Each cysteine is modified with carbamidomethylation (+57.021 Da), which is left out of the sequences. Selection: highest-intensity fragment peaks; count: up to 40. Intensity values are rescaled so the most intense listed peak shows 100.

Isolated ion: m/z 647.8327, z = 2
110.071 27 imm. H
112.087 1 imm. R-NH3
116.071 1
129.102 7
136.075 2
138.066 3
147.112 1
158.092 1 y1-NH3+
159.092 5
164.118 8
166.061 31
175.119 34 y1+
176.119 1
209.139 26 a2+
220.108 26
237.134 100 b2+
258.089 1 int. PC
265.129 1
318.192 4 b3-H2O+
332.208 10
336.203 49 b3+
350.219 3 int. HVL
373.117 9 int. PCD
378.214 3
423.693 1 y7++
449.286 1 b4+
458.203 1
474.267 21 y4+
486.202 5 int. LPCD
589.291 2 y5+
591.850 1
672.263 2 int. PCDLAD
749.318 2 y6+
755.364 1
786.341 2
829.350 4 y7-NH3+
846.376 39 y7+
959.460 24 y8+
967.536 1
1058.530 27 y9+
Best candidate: VHVLPCDLADR 99%
Molecular formula: C55H91N17O17S; Mass error: +0.7 ppm; Explained intensity: 78%; Precursor neutral mass: 1293.651 Da; Stretches of unproven order: V1-H2, L8-D10

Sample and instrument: The sample material stems from Hyphomicrobium sp. MC8b. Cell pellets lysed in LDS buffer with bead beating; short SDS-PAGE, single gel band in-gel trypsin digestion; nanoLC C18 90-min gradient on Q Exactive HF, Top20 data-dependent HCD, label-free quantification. Recorded for this sample: strain: MC8b; material: cells; medium: mineral minimal medium; time: exponential phase; genome: PRJEB40967. The digestion used trypsin. MS used: Q Exactive HF.